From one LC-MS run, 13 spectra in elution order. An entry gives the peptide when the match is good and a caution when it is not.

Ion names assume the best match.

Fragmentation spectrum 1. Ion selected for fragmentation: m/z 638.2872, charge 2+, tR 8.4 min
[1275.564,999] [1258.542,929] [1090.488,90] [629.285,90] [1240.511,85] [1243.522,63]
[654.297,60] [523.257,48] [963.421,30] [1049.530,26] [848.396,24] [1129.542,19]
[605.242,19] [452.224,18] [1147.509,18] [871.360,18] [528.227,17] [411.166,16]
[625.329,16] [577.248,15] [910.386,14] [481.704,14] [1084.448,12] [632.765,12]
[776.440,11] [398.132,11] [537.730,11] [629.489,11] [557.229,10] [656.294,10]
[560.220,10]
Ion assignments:
mz,ion
452.224,y3
523.257,y4
654.297,y5
848.396,y6
1090.488,y8
1147.509,y9
411.166,b4-NH3
605.242,b5-NH3
1084.448,b9-NH3
629.285,parent-H2O++
1275.564,parent
Candidate peptides:
- QGQNH[+57.0215]MAYNR | tentative
Observed mass: 1274.560 Da

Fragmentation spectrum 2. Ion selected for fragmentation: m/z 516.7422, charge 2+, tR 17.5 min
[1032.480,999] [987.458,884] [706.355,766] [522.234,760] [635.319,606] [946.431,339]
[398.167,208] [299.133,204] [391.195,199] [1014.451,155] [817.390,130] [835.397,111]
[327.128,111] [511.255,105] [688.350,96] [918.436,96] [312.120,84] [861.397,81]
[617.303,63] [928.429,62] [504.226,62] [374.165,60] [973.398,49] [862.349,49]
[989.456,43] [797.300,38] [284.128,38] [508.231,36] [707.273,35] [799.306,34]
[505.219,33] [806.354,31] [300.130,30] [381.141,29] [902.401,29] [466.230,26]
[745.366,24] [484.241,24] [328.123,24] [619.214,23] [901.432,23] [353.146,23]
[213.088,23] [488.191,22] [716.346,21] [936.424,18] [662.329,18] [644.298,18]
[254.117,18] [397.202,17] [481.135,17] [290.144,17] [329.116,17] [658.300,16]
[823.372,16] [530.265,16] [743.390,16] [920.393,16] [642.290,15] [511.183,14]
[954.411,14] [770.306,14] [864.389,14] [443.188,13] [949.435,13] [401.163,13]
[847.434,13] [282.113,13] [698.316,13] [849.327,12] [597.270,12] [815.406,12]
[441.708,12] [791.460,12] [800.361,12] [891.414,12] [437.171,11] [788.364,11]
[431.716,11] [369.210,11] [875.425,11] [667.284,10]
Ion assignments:
mz,ion
290.144,y2
391.195,y3
522.234,y4
635.319,y5
706.355,y6
835.397,y7
918.436,y8
327.128,b3
398.167,b4
511.255,b5
642.290,b6
374.165,y3-NH3
504.226,y4-H2O
617.303,y5-H2O
688.350,y6-H2O
817.390,y7-H2O
381.141,b4-NH3
299.133,a3
508.231,parent-NH3++
1032.480,parent
213.088,T[-18.0106]E internal
Candidate peptides:
- NT[-18.0106]EAIMTDR | tentative
- NTE[-18.0106]AIMTDR | speculative
Localization is not certain.
Observed mass: 1031.470 Da

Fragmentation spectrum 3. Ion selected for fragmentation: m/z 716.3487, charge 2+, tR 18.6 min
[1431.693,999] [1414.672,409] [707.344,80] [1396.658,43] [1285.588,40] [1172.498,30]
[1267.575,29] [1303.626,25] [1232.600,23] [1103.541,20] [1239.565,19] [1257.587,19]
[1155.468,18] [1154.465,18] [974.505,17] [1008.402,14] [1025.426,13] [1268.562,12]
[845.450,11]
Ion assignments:
mz,ion
845.450,y6
974.505,y7
1103.541,y8
1232.600,y9
1303.626,y10
1025.426,b8
1172.498,b9
1285.588,b10
1008.402,b8-NH3
1154.465,b9-H2O
1155.468,b9-NH3
1267.575,b10-H2O
1268.562,b10-NH3
1257.587,a10
707.344,parent-H2O++
1431.693,parent
Candidate peptides:
- QAEEEREH[+15.9949]FLK | fair
Observed mass: 1430.683 Da

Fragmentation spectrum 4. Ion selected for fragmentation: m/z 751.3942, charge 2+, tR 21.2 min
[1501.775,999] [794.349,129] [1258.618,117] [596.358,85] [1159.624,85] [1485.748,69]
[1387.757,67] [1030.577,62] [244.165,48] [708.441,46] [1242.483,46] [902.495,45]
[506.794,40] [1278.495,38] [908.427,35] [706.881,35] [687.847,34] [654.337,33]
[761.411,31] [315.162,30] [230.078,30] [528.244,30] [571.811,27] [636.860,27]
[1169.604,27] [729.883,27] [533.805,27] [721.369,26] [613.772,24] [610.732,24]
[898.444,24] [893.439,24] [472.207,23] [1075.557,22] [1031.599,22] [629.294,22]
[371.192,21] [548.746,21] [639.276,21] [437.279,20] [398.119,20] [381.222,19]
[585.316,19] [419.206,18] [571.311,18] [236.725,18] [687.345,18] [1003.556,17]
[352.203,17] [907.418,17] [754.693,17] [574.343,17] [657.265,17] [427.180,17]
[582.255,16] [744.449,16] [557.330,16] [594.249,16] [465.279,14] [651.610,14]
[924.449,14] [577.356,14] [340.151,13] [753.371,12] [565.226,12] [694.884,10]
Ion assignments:
mz,ion
244.165,y2
381.222,y3
708.441,y6
1030.577,y9
1159.624,y10
636.860,y11++
230.078,b2
472.207,b4
794.349,b7
907.418,b8
1258.618,b11
577.356,y5-H2O
506.794,y9-H2O++
571.311,y10-H2O++
571.811,y10-NH3++
582.255,b5-H2O
639.276,b6-H2O
315.162,a3
1501.775,parent
371.192,IEQ internal
465.279,HITL internal
Candidate peptides:
- N[+0.9840]NIEQGHITLHPK | tentative
- NN[+0.9840]IEQGHITLHPK | tentative
Localization is not certain.
Observed mass: 1500.774 Da

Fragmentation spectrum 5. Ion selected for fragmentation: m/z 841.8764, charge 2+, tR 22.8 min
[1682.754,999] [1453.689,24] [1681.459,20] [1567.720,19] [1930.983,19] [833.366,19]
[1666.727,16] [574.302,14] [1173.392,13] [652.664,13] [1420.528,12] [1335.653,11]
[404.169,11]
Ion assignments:
mz,ion
574.302,y5
1453.689,y13
1567.720,y14
833.366,parent-NH3++
1682.754,parent
Candidate peptides:
- DNT[-18.0106]TGVDHTWNGVER | speculative
- DNTT[-18.0106]GVDHTWNGVER | speculative
- DNTTGVDHT[-18.0106]WNGVER | speculative
- DNTTGVD[-18.0106]HTWNGVER | speculative
Localization is not certain.
Observed mass: 1681.738 Da

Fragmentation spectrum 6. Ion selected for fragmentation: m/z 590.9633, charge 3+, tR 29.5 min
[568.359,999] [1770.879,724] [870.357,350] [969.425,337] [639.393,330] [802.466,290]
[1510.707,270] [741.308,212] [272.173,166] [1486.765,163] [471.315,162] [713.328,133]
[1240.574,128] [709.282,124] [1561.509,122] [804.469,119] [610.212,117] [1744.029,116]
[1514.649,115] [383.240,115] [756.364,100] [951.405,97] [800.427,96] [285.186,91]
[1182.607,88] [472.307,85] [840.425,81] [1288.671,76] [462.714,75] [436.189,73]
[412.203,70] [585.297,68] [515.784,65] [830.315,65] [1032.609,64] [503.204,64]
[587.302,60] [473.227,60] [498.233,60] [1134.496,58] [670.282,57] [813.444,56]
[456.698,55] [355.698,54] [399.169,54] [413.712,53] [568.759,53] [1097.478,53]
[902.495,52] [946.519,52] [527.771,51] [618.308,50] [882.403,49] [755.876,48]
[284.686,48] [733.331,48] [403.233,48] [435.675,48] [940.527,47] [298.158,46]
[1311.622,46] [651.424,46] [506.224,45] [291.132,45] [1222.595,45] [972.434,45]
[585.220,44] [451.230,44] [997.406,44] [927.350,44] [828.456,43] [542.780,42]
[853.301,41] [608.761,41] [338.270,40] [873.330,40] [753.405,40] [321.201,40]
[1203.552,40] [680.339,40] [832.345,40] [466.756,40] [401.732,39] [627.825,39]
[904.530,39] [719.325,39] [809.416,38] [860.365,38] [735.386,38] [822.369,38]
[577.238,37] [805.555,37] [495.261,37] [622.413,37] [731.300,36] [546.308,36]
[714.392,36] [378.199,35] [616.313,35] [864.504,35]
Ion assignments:
mz,ion
272.173,y2
568.359,y5
284.686,y5++
639.393,y6
802.466,y7
401.732,y7++
515.784,y9++
1240.574,y11
1311.622,y12
1510.707,y14
755.876,y14++
670.282,b6
741.308,b7
870.357,b8
969.425,b9
383.240,y3-NH3
1222.595,y11-H2O
951.405,b9-H2O
585.297,parent-NH3+++
1770.879,parent
Candidate peptides:
- FLAQADAEVYAPAKPR with an aluminium ion in place of three protons (+23.958 Da) (unlocalised) | good
Observed mass: 1769.868 Da

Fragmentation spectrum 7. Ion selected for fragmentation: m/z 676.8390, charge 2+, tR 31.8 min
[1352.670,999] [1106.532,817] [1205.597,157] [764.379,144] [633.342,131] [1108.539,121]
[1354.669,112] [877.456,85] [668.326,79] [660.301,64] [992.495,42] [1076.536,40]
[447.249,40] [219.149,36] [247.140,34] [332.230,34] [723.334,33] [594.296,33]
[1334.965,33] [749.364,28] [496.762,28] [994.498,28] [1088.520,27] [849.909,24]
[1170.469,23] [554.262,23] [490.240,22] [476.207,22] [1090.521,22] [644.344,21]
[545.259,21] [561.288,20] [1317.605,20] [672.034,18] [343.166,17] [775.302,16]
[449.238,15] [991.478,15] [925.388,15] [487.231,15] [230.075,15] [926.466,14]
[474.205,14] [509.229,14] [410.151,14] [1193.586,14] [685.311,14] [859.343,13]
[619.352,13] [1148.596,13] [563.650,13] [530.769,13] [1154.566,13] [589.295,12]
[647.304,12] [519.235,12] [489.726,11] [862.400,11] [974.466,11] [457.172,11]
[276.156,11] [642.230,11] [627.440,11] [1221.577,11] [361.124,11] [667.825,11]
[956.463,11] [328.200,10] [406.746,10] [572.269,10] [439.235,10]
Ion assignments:
mz,ion
332.230,y3
447.249,y4
633.342,y5
764.379,y6
877.456,y7
439.235,y7++
992.495,y8
1106.532,y9
1205.597,y10
247.140,b2
476.207,b4
589.295,b5
974.466,y8-H2O
1088.520,y9-H2O
545.259,y9-NH3++
594.296,y10-H2O++
572.269,b5-NH3
219.149,a2
667.825,parent-H2O++
668.326,parent-NH3++
1352.670,parent
230.075,NN[+0.9840] internal
474.205,NN[+0.9840]LM internal
487.231,WDGK internal
Candidate peptides:
- FVNN[+0.9840]LMWDGKK | good
- FVN[+0.9840]NLMWDGKK | speculative
Localization is not certain.
Modified residues: deamidation on N4
Precursor mass error: +2.9 ppm
Bonds covered: 8 of 10
Observed mass: 1351.663 Da

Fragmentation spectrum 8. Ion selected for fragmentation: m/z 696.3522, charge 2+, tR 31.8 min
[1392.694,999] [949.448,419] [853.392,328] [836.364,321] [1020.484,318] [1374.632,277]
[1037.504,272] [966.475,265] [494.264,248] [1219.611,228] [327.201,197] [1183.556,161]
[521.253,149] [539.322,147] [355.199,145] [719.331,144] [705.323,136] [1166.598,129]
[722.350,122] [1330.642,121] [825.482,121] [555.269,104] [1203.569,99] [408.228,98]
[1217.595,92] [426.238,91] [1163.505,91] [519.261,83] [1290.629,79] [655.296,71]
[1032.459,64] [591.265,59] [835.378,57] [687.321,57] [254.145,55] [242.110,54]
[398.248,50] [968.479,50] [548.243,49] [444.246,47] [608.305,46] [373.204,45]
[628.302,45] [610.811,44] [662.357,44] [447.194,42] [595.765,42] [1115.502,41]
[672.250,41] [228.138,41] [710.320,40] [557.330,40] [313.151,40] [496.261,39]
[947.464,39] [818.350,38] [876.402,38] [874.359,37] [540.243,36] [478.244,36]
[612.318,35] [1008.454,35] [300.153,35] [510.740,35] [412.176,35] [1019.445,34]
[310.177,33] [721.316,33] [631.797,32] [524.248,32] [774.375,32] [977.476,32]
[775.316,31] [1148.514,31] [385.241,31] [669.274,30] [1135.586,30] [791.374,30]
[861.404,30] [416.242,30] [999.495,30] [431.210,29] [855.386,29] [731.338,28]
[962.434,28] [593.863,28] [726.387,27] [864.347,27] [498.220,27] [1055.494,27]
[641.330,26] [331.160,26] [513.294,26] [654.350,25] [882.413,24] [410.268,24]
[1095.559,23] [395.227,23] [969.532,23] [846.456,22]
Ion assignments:
mz,ion
310.177,y2
494.264,y4
608.305,y5
722.350,y6
853.392,y7
966.475,y8
1037.504,y9
519.261,y9++
1219.611,y11
242.110,b3
355.199,b4
426.238,b5
539.322,b6
705.323,y6-NH3
835.378,y7-H2O
836.364,y7-NH3
949.448,y8-NH3
1020.484,y9-NH3
510.740,y9-NH3++
408.228,b5-H2O
327.201,a4
Candidate peptides:
- TAS[-18.0106]LAIMNNPSYK | fair
- T[-18.0106]ASLAIMNNPSYK | speculative
Localization is not certain.
Observed mass: 1390.690 Da

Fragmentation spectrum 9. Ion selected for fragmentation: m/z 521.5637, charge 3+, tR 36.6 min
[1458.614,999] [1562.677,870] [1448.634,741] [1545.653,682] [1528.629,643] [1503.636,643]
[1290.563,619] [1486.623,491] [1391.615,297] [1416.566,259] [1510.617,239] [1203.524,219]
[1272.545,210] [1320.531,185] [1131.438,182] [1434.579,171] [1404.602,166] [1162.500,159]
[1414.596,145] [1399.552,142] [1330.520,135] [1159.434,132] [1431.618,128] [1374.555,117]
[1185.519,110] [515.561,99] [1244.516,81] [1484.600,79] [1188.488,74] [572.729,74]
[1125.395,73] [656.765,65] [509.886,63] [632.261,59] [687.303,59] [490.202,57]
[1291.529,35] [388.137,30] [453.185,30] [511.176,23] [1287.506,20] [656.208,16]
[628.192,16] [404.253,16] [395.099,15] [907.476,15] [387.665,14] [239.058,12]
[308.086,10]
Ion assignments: none
Candidate peptides: no peptide assigned
Observed mass: 1561.669 Da

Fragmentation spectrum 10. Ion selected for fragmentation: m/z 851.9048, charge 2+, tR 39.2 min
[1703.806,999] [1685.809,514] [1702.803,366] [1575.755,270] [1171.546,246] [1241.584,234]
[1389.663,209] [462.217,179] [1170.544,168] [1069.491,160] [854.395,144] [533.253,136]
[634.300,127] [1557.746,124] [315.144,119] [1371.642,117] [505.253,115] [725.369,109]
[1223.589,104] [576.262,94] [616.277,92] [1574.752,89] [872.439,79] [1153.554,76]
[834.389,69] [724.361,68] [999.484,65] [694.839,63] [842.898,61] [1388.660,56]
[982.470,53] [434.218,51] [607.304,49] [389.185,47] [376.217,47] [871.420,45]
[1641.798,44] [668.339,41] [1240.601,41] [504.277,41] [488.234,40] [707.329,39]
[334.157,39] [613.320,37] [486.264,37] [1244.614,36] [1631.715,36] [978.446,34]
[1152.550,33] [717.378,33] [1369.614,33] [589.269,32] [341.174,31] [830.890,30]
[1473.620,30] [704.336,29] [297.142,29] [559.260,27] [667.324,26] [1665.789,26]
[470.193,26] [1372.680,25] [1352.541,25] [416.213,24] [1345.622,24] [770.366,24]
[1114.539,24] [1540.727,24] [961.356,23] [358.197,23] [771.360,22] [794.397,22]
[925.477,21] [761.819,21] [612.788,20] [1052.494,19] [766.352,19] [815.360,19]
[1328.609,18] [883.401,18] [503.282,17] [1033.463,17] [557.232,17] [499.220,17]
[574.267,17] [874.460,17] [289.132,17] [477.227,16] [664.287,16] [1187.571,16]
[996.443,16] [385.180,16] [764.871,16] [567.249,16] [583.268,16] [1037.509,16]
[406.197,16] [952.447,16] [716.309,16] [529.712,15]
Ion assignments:
mz,ion
376.217,y3
504.277,y4
724.361,y6
871.420,y7
982.470,y8
1069.491,y9
1170.544,y10
1241.584,y11
1388.660,y12
694.839,y12++
1574.752,y13
315.144,b3
462.217,b4
533.253,b5
634.300,b6
486.264,y4-H2O
707.329,y6-NH3
854.395,y7-NH3
1152.550,y10-H2O
1223.589,y11-H2O
612.788,y11-NH3++
1371.642,y12-NH3
616.277,b6-H2O
434.218,a4
842.898,parent-H2O++
Candidate peptides:
- GAWFATSQ[-17.0265]FGYQQTK | tentative
Observed mass: 1701.795 Da

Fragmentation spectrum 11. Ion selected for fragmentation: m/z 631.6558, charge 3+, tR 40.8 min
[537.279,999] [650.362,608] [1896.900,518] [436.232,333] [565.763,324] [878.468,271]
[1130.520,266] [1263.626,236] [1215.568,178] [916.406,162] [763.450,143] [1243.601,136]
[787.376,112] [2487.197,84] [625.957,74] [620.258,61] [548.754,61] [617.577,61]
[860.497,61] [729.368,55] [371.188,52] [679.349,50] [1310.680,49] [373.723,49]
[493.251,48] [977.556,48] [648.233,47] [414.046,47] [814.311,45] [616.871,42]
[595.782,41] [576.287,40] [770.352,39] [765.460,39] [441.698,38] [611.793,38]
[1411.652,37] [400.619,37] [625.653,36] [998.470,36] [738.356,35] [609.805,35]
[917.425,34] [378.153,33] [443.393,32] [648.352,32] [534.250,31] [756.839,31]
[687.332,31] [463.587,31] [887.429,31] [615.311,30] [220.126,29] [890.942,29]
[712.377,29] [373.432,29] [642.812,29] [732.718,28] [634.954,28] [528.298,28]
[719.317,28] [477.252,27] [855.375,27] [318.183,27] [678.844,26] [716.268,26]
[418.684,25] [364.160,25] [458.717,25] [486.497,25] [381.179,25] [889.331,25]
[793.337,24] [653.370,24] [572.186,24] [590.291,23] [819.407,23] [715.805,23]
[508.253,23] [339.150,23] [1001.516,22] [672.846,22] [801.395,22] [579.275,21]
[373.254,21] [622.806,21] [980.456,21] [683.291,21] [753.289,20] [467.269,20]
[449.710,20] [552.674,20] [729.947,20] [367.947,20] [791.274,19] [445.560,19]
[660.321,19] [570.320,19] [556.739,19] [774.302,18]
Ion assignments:
mz,ion
436.232,y4
537.279,y5
650.362,y6
763.450,y7
878.468,y8
977.556,y9
787.376,b7
916.406,b8
458.717,b8++
508.253,b9++
1130.520,b10
565.763,b10++
1243.601,b11
678.844,b12++
729.368,b13++
467.269,b4-NH3
770.352,b7-NH3
449.710,b8-H2O++
998.470,b9-NH3
625.653,parent-H2O+++
Candidate peptides:
- LKNQN[+0.9840]GMEVDIITFGGR | fair
- LKN[+0.9840]QNGMEVDIITFGGR | speculative
Localization is not certain.
Observed mass: 1891.946 Da

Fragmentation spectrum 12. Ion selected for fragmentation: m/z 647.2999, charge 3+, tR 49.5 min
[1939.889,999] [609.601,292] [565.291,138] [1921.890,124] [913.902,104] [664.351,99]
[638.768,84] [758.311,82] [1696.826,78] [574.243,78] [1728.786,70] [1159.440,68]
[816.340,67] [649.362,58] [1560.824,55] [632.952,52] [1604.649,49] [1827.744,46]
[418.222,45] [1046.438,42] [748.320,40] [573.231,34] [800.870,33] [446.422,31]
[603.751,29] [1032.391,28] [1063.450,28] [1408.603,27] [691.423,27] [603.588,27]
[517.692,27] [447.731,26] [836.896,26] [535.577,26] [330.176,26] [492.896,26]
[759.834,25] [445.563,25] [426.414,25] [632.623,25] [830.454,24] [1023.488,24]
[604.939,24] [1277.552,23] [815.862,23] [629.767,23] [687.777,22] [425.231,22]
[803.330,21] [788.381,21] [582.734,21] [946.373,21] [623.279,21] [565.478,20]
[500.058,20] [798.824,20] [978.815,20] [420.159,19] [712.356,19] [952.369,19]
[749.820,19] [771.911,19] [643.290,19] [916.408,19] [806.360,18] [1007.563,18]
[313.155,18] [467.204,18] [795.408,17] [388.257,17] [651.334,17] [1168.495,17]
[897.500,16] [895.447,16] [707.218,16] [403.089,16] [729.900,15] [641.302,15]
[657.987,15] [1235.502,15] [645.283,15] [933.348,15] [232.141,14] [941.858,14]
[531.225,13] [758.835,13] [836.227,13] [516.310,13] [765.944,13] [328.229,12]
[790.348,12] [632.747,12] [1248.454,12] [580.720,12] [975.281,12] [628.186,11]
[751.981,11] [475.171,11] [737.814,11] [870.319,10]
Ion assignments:
mz,ion
232.141,y2
418.222,y3
565.291,y4
664.351,y5
447.731,y7++
1023.488,y8
645.283,y10++
758.311,y12++
913.902,y15++
609.601,y15+++
425.231,b4
651.334,b6
1046.438,b9
1159.440,y9-NH3
749.820,y12-NH3++
641.302,parent-H2O+++
1939.889,parent
Candidate peptides:
- LPVDPEIDETEVFWGR with a calcium ion in place of two protons (+37.947 Da) (unlocalised) | good
Observed mass: 1938.878 Da

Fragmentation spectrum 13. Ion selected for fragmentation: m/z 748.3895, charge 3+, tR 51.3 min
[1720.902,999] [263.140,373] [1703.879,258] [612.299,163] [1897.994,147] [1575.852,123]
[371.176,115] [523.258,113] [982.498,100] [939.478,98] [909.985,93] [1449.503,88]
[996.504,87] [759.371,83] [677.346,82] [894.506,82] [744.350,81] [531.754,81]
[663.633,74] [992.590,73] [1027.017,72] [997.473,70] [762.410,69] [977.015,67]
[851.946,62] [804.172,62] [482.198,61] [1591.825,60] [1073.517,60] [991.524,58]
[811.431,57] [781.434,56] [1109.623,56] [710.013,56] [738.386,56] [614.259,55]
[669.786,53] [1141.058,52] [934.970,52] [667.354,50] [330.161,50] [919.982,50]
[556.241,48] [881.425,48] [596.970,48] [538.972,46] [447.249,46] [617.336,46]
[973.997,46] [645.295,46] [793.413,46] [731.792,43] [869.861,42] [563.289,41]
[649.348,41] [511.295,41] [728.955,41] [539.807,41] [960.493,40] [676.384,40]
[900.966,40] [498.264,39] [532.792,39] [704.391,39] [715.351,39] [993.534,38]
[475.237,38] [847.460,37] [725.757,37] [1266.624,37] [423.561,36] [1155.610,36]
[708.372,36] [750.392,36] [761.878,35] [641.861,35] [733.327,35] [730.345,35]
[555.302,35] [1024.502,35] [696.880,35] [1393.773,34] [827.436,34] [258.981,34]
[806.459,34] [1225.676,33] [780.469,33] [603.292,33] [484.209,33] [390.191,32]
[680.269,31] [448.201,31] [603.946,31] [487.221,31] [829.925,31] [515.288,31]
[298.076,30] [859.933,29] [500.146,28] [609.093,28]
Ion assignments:
mz,ion
263.140,y2
523.258,y4
330.161,b3
498.264,b5
996.504,b9
555.302,b10++
704.391,b13++
1720.902,b16
667.354,b12-NH3++
1703.879,b16-NH3
851.946,b16-H2O++
900.966,b17-NH3++
982.498,b18-NH3++
Candidate peptides:
- VTEPAFHTLIIQGANQPYPF | tentative
Observed mass: 2242.147 Da

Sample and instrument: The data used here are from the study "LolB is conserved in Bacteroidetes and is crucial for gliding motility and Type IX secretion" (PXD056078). The sample originates from Flavobacterium johnsoniae. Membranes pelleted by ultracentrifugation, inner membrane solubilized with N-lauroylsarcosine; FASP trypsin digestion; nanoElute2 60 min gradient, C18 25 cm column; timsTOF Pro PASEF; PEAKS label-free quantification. Digested with trypsin. What were the spectra measured on? timsTOF Pro.